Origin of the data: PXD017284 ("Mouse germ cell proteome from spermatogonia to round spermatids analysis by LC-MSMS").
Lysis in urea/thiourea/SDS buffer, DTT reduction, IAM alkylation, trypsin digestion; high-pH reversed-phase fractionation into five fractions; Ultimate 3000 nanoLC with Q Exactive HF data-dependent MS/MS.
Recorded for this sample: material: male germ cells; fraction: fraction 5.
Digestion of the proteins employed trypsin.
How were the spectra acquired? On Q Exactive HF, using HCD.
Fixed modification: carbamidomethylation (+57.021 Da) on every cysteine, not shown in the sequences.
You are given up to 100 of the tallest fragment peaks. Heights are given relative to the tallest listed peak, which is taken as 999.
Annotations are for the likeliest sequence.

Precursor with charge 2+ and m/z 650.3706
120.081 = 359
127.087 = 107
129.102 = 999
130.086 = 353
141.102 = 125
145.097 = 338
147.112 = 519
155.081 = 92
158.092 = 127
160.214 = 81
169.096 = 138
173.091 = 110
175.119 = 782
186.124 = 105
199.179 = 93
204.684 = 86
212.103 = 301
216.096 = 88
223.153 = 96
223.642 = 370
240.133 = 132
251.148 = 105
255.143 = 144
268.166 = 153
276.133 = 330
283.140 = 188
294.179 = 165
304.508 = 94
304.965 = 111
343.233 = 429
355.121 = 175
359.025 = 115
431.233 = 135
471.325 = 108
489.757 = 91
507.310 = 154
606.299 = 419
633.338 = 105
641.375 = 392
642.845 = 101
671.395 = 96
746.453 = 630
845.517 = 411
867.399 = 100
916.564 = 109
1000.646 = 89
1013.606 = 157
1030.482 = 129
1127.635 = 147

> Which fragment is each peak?
120.081 is immonium F, 129.102 is y1-H2O+, 130.086 is y1-NH3+, 141.102 is int. PA-CO, 145.097 is a2+, 147.112 is y1+, 155.081 is b2-H2O+, 169.096 is int. PA, 173.091 is b2+, 212.103 is b3-H2O+, 216.096 is int. TGG, 268.166 is int. PAV, 276.133 is int. FQ, 283.140 is int. GGPA, 343.233 is y3+, 471.325 is y4+, 507.310 is y9++, 641.375 is precursor-H2O++, 746.453 is y6+, 845.517 is y7+, 916.564 is y8+, 1013.606 is y9+, 1127.635 is y11+

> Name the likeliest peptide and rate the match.
#1 ATGGPAVFQKPVK (confidence 0.99)